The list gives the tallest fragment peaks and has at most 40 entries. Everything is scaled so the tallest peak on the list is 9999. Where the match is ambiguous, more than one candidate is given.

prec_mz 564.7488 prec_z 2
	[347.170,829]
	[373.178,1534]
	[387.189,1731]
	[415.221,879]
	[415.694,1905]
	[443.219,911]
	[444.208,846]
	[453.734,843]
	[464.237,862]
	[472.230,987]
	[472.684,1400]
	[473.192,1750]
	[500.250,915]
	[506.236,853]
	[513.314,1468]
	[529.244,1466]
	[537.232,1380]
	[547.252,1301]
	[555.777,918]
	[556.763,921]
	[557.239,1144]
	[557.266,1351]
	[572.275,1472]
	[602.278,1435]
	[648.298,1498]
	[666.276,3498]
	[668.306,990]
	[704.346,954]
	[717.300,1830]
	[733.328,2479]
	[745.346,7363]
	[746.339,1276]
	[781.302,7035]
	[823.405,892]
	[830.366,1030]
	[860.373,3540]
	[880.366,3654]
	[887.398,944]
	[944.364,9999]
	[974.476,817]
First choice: AIYDEENM[+15.9949]K (very high, 99%)
Calculated mass: 1127.4805 Da
Intensity explained: 39%
Bonds covered: 4 of 8
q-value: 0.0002
Observed mass: 1127.483 Da
Order not fixed by the main ion series: A1-I2, E6-K9
Assignments:
mz,ion
472.684,y7^2+
537.232,y4
602.278,y5-64
666.276,y5
717.300,y6-64
781.302,y6
880.366,y7-64
944.364,y7

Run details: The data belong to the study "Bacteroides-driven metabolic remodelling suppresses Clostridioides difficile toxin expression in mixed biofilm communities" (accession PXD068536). organism=Phocaeicola dorei CL02T00C15. Conditions of this sample: strain: CL02T00C15; medium: SAB+ broth. Proteolysis: trypsin. MS/MS acquired on timsTOF Pro.